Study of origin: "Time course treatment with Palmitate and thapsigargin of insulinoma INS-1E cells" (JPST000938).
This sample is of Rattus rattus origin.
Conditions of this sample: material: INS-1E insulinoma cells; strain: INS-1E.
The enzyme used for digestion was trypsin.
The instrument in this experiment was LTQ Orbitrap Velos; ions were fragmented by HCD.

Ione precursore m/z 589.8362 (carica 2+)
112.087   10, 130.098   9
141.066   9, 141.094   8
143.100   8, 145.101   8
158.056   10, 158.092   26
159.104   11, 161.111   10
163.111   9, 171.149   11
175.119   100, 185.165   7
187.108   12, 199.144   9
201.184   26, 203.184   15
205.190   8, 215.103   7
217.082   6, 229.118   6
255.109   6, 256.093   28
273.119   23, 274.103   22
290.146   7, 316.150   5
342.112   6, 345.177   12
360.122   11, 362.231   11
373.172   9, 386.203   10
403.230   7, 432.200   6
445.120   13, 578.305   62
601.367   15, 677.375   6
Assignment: [+304.2054]-GTDVVLDR
Chance of being right: 99%
Chemical formula: C43[13C]7H87N14[15N]O17
Mass error: -2.6 ppm
Matched intensity: 57%
Cleavages seen: 6 of 7
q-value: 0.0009
Protein match: Intracellular hyaluronan-binding protein 4 (Habp4, A1L1K8)
Location: 134-141
Neutral mass: 1177.658 Da
Order taken from the database: T2-D3
Fragment annotation: 175.119 = y1 +R | 290.146 = y2 +D | 403.230 = y3 +L | 601.367 = y5 +VV | 362.231 = b1 +[+304.2054]-G | 578.305 = b3 +TD | 677.375 = b4 +V | 158.092 = y1-NH3 | 273.119 = y2-NH3 | 386.203 = y3-NH3 | 171.149 = internal-VV-CO | 187.108 = internal-DV-CO | 199.144 = internal-VV | 215.103 = internal-DV | 217.082 = internal-TD | 229.118 = internal-LD | 316.150 = internal-TDV | 112.087 = imm. R-NH3